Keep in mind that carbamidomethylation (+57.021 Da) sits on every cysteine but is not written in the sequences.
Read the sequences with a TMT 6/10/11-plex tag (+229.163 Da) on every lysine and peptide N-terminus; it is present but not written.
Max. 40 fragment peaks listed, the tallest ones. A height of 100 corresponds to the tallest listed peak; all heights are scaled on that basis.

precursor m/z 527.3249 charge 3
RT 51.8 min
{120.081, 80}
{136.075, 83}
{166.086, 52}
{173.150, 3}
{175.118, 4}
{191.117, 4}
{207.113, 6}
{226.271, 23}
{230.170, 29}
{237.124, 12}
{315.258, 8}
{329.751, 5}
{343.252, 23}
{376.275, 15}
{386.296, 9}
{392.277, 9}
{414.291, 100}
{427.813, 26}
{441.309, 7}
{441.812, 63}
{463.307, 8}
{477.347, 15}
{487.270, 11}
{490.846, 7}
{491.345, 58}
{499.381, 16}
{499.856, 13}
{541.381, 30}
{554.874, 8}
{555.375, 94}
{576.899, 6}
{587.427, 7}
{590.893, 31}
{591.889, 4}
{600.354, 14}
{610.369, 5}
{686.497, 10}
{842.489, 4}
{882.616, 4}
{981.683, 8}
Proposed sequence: KVPVVQAYAF
Confidence: 0.99
Modified residues: only the fixed ones; Molecular formula: C71[13C]8H124N14[15N]2O17; Matched intensity: 59%; Backbone bonds with an ion: 9 of 9; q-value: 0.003; Measured neutral mass: 1578.953 Da; Termini: one end was not made by the enzyme; Residues the ladder does not order: none
Annotated peaks: 555.38: b6(2+), 136.08: immonium Y, 120.08: immonium F, 441.81: b4(2+), 491.35: b5(2+), 166.09: y1, 590.89: b7(2+), 230.17: tag ion, 237.12: y2, 686.50: b2, 392.28: b3(2+), 981.68: b5, 587.43: b1, 882.62: b4

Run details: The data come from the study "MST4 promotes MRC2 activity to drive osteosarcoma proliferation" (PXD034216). organism=Homo sapiens. Conditions of this sample: strain: SaOS-2; material: osteosarcoma cells; tmt mix: MST4 overexpression and empty vector control, three replicates each. Digestion of the proteins employed trypsin. The measurements used Orbitrap Fusion as the mass spectrometer and HCD for fragmentation.